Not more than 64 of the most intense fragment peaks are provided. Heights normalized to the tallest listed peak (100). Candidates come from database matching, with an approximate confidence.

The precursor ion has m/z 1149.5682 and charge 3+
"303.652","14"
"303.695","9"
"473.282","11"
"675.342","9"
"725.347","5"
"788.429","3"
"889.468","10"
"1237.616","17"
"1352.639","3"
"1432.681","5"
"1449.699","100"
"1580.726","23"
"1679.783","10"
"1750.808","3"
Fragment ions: 1449.699 -> y(13), 1580.726 -> y(14), 1237.616 -> y(11), 473.282 -> y(4), 889.468 -> y(8), 1679.783 -> y(15), 675.342 -> y(6), 725.347 -> y(13)^2, 1432.681 -> y(13)-NH3, 788.429 -> y(7), 1352.639 -> y(12), 1750.808 -> y(16)
Interpretation: TKLGQTNVADGTLSYFAVMPDSNFTISDNLAR (probable, 90%)
Modifications: none | Formula: C150H236N40O51S | Error: +0.1 ppm | Matched intensity: 90% | Cleavages seen: 10 of 31

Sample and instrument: The specimen is from Streptococcus mutans serotype C. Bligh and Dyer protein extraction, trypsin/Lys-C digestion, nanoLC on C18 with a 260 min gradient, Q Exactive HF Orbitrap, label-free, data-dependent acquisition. Conditions of this sample: material: cytoplasmic membrane; medium: Terleckyj defined medium; genotype: wild type. Enzyme used for proteolysis: trypsin. The instrument used was Q Exactive HF.